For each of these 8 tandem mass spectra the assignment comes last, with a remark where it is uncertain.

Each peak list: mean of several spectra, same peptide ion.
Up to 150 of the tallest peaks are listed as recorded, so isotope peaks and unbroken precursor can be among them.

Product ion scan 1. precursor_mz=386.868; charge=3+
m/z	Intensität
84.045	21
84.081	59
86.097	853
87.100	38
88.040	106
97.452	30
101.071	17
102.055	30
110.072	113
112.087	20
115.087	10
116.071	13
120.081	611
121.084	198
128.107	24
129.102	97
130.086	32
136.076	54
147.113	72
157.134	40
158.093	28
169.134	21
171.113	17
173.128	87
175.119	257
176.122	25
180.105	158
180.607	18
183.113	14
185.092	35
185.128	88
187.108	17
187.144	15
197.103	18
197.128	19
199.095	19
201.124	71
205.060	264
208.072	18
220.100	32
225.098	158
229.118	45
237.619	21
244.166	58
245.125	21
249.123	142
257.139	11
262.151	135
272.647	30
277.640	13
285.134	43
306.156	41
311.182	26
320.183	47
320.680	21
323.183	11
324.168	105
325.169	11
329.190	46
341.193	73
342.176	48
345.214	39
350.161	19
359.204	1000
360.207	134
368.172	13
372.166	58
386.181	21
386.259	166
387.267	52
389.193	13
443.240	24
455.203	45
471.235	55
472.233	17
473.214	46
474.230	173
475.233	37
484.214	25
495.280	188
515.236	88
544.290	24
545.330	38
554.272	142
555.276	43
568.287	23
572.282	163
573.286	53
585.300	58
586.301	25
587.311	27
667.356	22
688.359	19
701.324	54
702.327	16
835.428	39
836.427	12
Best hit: VSHFTIDPSR
Probability: 0.99
Next best: none close
Fragment ions:
175.119,y1 +R
262.151,y2 +S
359.204,y3 +P
180.105,y3^2+
474.230,y4 +D
237.619,y4^2+
587.311,y5 +I
688.359,y6 +T
835.428,y7 +F
187.108,b2 +VS
324.168,b3 +H
471.235,b4 +F
572.282,b5 +T
158.093,y1-NH3
245.125,y2-NH3
341.193,y3-H2O
342.176,y3-NH3
306.156,b3-H2O
554.272,b5-H2O
277.640,b5-H2O^2+
667.356,b6-H2O
443.240,a4
544.290,a5
185.092,internal PS
197.103,internal SH-CO
201.124,internal ID-CO
225.098,internal SH
229.118,internal ID
249.123,internal FT
257.139,internal HF-CO
285.134,internal HF
368.172,internal HFT-H2O
372.166,internal SHF
386.181,internal HFT
473.214,internal SHFT
86.097,L/I immonium
88.040,D immonium
110.072,H immonium
112.087,R-NH3 immonium
120.081,F immonium
87.100,L/I immonium M+1
176.122,y1 M+1
180.607,y3^2+ M+1
325.169,b3 M+1
360.207,y3 M+1
472.233,b4 M+1
475.233,y4 M+1
555.276,b5-H2O M+1
573.286,b5 M+1
836.427,y7 M+1

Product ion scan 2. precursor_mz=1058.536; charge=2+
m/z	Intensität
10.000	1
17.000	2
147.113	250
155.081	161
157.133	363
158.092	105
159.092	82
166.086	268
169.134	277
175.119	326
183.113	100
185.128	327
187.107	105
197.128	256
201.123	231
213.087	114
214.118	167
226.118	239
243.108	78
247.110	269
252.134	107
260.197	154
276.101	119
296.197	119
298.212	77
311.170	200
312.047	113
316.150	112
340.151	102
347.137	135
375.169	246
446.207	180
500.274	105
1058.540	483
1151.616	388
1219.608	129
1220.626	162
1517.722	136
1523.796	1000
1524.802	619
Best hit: VM[Oxidation]QAFPGAFPNAEVVGNPVR
Probability: 0.90
Next best: none close
Fragment ions:
175.119,y1 +R
1151.616,y11
1523.796,y15
247.110,b2 +VM[Oxidation]
375.169,b3 +Q
446.207,b4 +A
158.092,y1-NH3
183.113,b2-CH4SO
311.170,b3-CH4SO
1058.540,precursor^2+
226.118,internal PGA
347.137,internal M[Oxidation]QA
1524.802,y15 M+1

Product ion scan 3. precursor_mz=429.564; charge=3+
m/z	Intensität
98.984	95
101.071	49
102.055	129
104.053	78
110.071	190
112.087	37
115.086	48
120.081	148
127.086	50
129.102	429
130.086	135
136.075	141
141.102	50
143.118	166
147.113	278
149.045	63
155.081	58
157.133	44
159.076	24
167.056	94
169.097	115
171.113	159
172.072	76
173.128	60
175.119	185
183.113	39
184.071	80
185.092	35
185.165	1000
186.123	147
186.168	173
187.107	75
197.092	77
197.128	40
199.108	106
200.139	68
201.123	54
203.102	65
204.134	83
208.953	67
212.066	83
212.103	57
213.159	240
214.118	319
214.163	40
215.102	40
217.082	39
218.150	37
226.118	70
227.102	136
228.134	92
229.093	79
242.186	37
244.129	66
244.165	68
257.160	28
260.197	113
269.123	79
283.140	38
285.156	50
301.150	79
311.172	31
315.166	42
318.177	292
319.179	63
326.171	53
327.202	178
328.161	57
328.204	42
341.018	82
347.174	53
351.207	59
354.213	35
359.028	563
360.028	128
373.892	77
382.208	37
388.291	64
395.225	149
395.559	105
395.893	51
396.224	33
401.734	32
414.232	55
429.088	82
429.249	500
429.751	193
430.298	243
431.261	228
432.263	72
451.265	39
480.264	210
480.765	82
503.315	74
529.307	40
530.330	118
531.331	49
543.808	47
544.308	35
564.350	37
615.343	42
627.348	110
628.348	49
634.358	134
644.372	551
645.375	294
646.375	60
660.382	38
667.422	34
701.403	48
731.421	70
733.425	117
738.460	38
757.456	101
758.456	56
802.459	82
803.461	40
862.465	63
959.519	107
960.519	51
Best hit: VNNPEVMDKLK
Probability: 0.99
Next best: none close
Fragment ions:
147.113,y1 +K
260.197,y2 +L
388.291,y3 +K
503.315,y4 +D
634.358,y5 +M
733.425,y6 +V
862.465,y7 +E
959.519,y8 +P
480.264,y8^2+
214.118,b2 +VN
328.161,b3 +N
129.102,y1-H2O
130.086,y1-NH3
242.186,y2-H2O
197.092,b2-NH3
186.123,a2
102.055,E immonium
104.053,M immonium
480.765,y8^2+ M+1
960.519,y8 M+1

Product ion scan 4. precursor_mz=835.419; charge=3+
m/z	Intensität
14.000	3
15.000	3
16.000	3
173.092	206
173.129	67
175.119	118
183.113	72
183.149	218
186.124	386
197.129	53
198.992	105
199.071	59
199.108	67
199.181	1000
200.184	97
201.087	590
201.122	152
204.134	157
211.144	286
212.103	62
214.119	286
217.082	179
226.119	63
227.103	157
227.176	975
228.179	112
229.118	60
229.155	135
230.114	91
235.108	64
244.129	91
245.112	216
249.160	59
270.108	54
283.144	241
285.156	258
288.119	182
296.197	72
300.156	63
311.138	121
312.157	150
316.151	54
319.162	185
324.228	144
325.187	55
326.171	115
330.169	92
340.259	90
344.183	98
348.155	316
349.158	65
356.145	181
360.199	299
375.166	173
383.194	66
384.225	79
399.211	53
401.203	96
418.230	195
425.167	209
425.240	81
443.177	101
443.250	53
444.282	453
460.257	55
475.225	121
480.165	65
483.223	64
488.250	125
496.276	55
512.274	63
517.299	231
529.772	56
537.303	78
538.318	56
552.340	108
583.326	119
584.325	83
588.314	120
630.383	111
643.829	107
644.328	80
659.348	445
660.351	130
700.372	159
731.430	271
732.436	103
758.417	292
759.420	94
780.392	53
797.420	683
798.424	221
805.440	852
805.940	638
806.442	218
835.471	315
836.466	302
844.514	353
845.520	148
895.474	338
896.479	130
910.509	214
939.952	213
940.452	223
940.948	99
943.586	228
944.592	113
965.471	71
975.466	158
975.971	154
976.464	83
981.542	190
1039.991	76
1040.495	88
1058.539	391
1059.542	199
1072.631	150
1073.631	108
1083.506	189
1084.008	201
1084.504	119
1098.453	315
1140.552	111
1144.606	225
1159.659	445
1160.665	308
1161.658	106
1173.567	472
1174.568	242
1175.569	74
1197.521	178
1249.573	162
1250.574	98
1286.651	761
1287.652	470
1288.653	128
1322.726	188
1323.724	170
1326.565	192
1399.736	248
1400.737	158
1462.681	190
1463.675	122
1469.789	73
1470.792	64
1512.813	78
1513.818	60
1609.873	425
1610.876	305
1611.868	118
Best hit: VM[Oxidation]NM[Oxidation]QAKAEFYSEVLTIVVDGK
Probability: 0.90
Next best: none close
Fragment ions:
204.134,y2 +GK
319.162,y3 +D
418.230,y4 +V
517.299,y5 +V
630.383,y6 +I
731.430,y7 +T
844.514,y8 +L
943.586,y9 +V
1072.631,y10 +E
1159.659,y11 +S
1322.726,y12 +Y
1469.789,y13 +F
186.124,y2-H2O
401.203,y4-NH3
183.113,b2-CH4SO
732.436,y7 M+1
845.520,y8 M+1
944.592,y9 M+1
1073.631,y10 M+1
1160.665,y11 M+1
1161.658,y11 M+2
1323.724,y12 M+1
1470.792,y13 M+1

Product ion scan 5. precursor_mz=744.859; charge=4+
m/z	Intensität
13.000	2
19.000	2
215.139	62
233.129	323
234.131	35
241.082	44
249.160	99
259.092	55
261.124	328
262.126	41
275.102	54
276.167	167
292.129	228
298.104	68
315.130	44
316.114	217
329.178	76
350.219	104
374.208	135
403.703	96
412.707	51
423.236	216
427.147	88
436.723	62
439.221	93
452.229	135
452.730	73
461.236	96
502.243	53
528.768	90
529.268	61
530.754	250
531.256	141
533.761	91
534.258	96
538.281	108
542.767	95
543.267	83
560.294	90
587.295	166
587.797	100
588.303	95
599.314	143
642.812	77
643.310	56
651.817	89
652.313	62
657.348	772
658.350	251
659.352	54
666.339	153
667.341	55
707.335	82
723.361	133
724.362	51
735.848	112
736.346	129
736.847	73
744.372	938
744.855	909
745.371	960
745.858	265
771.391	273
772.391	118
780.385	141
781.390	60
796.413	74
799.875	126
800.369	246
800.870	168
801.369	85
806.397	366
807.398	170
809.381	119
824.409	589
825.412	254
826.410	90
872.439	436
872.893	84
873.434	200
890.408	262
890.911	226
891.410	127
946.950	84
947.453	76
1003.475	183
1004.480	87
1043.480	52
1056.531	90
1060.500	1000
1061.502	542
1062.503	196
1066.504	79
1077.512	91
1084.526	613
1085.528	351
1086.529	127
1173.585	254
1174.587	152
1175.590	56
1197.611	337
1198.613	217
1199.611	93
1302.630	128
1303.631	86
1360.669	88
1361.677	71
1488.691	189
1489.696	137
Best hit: VLHGMQGTPYIYQGEEIGMTNPHFTR
Probability: 0.99
Next best: none close
Fragment ions:
276.167,y2 +TR
423.236,y3 +F
560.294,y4 +H
657.348,y5 +P
329.178,y5^2+
771.391,y6 +N
872.439,y7 +T
436.723,y7^2+
1003.475,y8 +M
502.243,y8^2+
1060.500,y9 +G
530.754,y9^2+
1173.585,y10 +I
587.295,y10^2+
1302.630,y11 +E
651.817,y11^2+
890.408,y15^2+
946.950,y16^2+ +I
350.219,b3 +VLH
538.281,b5 +GM
666.339,b6 +Q
723.361,b7 +G
824.409,b8 +T
412.707,b8^2+
461.236,b9^2+ +P
1084.526,b10 +Y
542.767,b10^2+
1197.611,b11 +I
599.314,b11^2+
1360.669,b12 +Y
1043.480,y9-NH3
642.812,y11-H2O^2+
707.335,y12-H2O^2+
799.875,y14-H2O^2+
800.369,y14-NH3^2+
806.397,b8-H2O
403.703,b8-H2O^2+
452.229,b9-H2O^2+
533.761,b10-H2O^2+
534.258,b10-NH3^2+
796.413,a8
1056.531,a10
744.855,precursor^4+
233.129,internal PY-CO
241.082,internal EE-H2O
259.092,internal EE
261.124,internal PY
292.129,internal YQ
298.104,internal GEE-H2O
315.130,internal QGE
316.114,internal GEE
374.208,internal PYI
234.131,internal PY-CO M+1
262.126,internal PY M+1
452.730,b9-H2O^2+ M+1
531.256,y9^2+ M+1
543.267,b10^2+ M+1
587.797,y10^2+ M+1
588.303,y10^2+ M+2
643.310,y11-H2O^2+ M+1
652.313,y11^2+ M+1
658.350,y5 M+1
659.352,y5 M+2
667.341,b6 M+1
724.362,b7 M+1
772.391,y6 M+1
800.870,y14-NH3^2+ M+1
801.369,y14-NH3^2+ M+2
807.398,b8-H2O M+1
825.412,b8 M+1
826.410,b8 M+2
873.434,y7 M+1
890.911,y15^2+ M+1
891.410,y15^2+ M+2
947.453,y16^2+ M+1
1004.480,y8 M+1
1061.502,y9 M+1
1062.503,y9 M+2
1085.528,b10 M+1
1086.529,b10 M+2
1174.587,y10 M+1
1175.590,y10 M+2
1198.613,b11 M+1
1199.611,b11 M+2
1303.631,y11 M+1
1361.677,b12 M+1

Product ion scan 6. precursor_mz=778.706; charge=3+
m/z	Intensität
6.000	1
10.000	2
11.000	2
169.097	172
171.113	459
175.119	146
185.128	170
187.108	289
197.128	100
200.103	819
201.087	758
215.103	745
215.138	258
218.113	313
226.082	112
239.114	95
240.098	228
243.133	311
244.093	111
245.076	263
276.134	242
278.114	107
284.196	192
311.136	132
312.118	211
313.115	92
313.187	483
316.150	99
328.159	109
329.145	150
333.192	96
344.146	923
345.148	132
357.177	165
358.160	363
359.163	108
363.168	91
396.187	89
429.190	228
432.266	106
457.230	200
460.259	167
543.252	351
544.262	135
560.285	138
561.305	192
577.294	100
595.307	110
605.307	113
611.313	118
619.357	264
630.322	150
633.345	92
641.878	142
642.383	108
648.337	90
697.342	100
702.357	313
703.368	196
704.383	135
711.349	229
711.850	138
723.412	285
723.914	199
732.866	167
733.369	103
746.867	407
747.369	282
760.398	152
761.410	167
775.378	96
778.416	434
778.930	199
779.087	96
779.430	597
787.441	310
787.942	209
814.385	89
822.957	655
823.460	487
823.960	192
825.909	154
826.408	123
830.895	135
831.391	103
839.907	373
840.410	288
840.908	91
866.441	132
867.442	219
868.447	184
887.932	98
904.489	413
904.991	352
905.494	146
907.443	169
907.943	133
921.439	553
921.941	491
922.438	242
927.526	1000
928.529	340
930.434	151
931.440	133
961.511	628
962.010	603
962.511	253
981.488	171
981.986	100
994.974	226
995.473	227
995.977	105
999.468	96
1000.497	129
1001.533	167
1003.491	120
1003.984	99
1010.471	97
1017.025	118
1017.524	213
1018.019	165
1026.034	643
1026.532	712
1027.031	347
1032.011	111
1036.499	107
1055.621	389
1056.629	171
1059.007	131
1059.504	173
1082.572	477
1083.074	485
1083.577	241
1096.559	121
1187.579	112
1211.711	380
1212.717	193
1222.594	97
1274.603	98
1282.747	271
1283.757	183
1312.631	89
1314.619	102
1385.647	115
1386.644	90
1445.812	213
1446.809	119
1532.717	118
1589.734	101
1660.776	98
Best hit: VDEIATDVDKTPHAWYFQQA
Probability: 0.99
Next best: none close
Fragment ions:
218.113,y2 +QA
215.103,b2 +VD
344.146,b3 +E
457.230,b4 +I
1187.579,b11
711.349,b13^2+ +PH
746.867,b14^2+ +A
839.907,b15^2+ +W
921.439,b16^2+ +Y
994.974,b17^2+ +F
1059.007,b18^2+ +Q
200.103,y2-H2O
201.087,y2-NH3
328.159,y3-H2O
329.145,y3-NH3
930.434,y16-H2O^2+
830.895,b15-H2O^2+
187.108,a2
316.150,a3
358.160,internal DEI
345.148,b3 M+1
359.163,internal DEI M+1
711.850,b13^2+ M+1
747.369,b14^2+ M+1
831.391,b15-H2O^2+ M+1
840.410,b15^2+ M+1
840.908,b15^2+ M+2
921.941,b16^2+ M+1
922.438,b16^2+ M+2
995.473,b17^2+ M+1
995.977,b17^2+ M+2
1059.504,b18^2+ M+1

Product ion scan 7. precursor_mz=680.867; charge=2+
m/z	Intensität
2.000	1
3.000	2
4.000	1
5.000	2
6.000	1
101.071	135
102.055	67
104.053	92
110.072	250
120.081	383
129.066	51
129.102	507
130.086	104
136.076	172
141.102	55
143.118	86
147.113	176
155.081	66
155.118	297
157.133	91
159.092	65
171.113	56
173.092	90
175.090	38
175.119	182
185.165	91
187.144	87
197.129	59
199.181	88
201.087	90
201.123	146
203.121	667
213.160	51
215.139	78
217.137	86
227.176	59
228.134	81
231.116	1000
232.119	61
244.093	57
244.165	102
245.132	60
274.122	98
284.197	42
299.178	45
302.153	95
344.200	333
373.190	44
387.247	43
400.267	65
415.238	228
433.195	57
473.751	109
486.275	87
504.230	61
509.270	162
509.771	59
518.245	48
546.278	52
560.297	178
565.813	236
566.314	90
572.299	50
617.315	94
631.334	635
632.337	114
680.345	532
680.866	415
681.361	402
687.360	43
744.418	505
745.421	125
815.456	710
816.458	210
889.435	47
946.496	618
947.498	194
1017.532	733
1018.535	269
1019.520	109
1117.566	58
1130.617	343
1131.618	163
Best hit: VMIAMAIAC[Carbamidomethyl]RPK
Probability: 0.99
Next best: none close
Fragment ions:
147.113,y1 +K
244.165,y2 +P
400.267,y3 +R
560.297,y4 +C[Carbamidomethyl]
631.334,y5 +A
744.418,y6 +I
815.456,y7 +A
946.496,y8 +M
473.751,y8^2+
1017.532,y9 +A
509.270,y9^2+
1130.617,y10 +I
565.813,y10^2+
231.116,b2 +VM
344.200,b3 +I
415.238,b4 +A
546.278,b5 +M
617.315,b6 +A
1117.566,b10
129.102,y1-H2O
130.086,y1-NH3
203.121,a2
387.247,a4
680.866,precursor^2+
217.137,internal MI-CO
245.132,internal MI
274.122,internal AMA
104.053,M immonium
232.119,b2 M+1
509.771,y9^2+ M+1
566.314,y10^2+ M+1
632.337,y5 M+1
681.361,precursor^2+ M+1
745.421,y6 M+1
816.458,y7 M+1
947.498,y8 M+1
1018.535,y9 M+1
1131.618,y10 M+1

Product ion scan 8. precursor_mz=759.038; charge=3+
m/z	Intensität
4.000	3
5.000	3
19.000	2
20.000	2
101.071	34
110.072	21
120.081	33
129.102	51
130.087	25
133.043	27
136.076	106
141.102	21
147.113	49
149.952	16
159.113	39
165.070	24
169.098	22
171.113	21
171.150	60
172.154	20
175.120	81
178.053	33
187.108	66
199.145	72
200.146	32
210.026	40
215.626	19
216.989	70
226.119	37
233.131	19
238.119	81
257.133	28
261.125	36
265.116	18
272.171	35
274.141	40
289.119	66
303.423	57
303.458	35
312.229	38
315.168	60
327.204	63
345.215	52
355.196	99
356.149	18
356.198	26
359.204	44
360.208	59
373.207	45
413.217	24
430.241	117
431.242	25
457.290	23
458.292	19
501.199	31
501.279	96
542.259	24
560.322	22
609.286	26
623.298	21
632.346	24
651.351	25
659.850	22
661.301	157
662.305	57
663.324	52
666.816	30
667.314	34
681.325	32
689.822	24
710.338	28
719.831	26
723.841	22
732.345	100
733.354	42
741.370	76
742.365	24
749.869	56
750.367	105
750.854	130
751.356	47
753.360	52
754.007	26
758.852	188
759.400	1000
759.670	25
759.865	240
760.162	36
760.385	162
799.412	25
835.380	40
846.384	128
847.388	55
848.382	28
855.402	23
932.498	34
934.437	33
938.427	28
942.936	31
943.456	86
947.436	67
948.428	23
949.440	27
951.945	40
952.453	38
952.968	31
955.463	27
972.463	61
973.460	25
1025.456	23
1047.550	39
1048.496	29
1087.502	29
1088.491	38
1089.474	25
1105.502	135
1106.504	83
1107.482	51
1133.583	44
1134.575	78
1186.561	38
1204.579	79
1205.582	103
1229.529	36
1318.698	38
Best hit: VSSVPSN[Deamidated]SNVVVGTTNAC[Carbamidomethyl]APSAR
Probability: 0.55
Next best: VSSVPSNSN[Deamidated]VVVGTTNAC[Carbamidomethyl]APSAR (0.40)
The doubt is over which residue is modified.
Fragment ions for the first candidate:
175.120,y1 +R
430.241,y4 +PSA
215.626,y4^2+
501.279,y5 +A
661.301,y6 +C[Carbamidomethyl]
732.345,y7 +A
846.384,y8 +N
947.436,y9 +T
1048.496,y10 +T
1105.502,y11 +G
1204.579,y12 +V
951.945,y19^2+
187.108,b2 +VS
274.141,b3 +S
373.207,b4 +V
972.463,b10
413.217,y4-NH3
1087.502,y11-H2O
1186.561,y12-H2O
749.869,y15-H2O^2+
750.367,y15-NH3^2+
942.936,y19-H2O^2+
943.456,y19-NH3^2+
169.098,b2-H2O
355.196,b4-H2O
855.402,b9-H2O
159.113,a2
345.215,a4
753.360,precursor-NH3^3+
171.150,internal VV-CO
199.145,internal VV
501.199,internal PSN[Deamidated]SN
133.043,C(cam) immonium
172.154,internal VV-CO M+1
356.198,b4-H2O M+1
431.242,y4 M+1
662.305,y6 M+1
733.354,y7 M+1
847.388,y8 M+1
848.382,y8 M+2
948.428,y9 M+1
949.440,y9 M+2
952.453,y19^2+ M+1
952.968,y19^2+ M+2
973.460,b10 M+1
1088.491,y11-H2O M+1
1106.504,y11 M+1
1205.582,y12 M+1

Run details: This sample is of Escherichia coli origin. For these spectra the fragmentation method was HCD.